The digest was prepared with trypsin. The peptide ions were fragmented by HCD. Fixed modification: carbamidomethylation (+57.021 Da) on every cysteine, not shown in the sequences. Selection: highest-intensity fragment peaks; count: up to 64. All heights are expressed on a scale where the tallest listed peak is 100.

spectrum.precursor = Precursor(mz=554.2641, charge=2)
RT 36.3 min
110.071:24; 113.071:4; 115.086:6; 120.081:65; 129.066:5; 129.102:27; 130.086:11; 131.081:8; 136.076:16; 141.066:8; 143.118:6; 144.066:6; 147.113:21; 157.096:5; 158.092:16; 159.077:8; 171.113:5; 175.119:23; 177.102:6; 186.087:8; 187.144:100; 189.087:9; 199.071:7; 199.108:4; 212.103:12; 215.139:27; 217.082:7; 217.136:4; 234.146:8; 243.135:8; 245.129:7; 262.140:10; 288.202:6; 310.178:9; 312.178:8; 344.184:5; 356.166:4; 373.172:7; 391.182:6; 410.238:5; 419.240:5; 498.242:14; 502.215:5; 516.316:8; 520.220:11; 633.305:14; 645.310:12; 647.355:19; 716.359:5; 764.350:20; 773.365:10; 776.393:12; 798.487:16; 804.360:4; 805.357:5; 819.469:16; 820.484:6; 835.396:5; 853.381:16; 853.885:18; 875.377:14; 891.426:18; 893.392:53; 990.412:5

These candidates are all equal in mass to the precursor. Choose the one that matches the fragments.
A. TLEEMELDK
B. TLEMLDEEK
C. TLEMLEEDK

C; TLEMLEEDK. The b and y ions that match come to 6 for A, 7 for B and 9 for C.

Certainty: near certain, 99%
Ion assignments:
147.113 → y(1) +K
262.140 → y(2) +D
391.182 → y(3) +E
520.220 → y(4) +E
633.305 → y(5) +L
764.350 → y(6) +M
893.392 → y(7) +E
215.139 → b(2) +TL
344.184 → b(3) +E
129.102 → y(1)-H2O
130.086 → y(1)-NH3
373.172 → y(3)-H2O
502.215 → y(4)-H2O
875.377 → y(7)-H2O
187.144 → a(2)